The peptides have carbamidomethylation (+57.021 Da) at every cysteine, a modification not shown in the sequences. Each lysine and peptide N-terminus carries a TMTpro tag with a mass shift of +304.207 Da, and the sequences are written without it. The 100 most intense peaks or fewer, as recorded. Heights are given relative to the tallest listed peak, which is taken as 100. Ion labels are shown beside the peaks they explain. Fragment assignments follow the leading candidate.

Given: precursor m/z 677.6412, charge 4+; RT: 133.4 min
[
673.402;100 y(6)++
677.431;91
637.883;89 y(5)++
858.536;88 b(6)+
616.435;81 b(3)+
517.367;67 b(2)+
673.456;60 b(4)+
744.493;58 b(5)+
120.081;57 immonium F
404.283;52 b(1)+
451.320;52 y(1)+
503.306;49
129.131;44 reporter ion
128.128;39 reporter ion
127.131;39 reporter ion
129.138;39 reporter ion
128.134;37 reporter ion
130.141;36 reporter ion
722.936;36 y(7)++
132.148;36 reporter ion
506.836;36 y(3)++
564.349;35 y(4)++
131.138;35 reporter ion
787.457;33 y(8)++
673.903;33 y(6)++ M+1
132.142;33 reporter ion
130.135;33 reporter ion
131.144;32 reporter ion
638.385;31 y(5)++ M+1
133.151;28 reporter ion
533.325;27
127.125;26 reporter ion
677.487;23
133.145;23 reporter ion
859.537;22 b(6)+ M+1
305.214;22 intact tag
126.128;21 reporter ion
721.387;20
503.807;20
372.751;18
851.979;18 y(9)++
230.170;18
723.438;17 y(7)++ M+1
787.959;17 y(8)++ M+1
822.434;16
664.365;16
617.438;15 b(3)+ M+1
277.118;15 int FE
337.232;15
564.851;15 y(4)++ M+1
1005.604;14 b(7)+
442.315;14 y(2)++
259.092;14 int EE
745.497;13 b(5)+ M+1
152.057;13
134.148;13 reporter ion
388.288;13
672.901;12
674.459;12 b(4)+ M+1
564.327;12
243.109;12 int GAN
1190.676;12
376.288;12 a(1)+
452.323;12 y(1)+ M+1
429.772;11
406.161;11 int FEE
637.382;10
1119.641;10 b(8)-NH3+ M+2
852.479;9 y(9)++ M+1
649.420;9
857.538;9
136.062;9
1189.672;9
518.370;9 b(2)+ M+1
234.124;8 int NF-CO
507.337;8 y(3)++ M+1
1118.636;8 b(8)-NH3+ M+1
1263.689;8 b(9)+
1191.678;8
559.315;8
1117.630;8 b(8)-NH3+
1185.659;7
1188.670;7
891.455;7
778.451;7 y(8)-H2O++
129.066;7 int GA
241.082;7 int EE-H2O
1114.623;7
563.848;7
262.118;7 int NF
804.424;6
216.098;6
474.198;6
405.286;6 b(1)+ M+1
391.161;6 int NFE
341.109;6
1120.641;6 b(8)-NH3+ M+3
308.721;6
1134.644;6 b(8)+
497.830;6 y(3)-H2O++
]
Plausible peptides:
1. VLVGANFEEVAFDEKK, 0.99
PTMs: only the fixed ones
Molecular formula: C106[13C]21H202N22[15N]6O35
Mass error: -2.1 ppm
Intensity explained: 78%
Backbone bonds with an ion: 15 of 15
Protein match: Protein disulfide-isomerase (P4hb, P09103)
Position in protein: 373-388

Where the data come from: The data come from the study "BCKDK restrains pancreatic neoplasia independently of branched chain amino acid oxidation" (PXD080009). The sample under study is from Mus musculus. Cleavage enzyme: trypsin. Instrument: Orbitrap Fusion Lumos; fragmentation: HCD.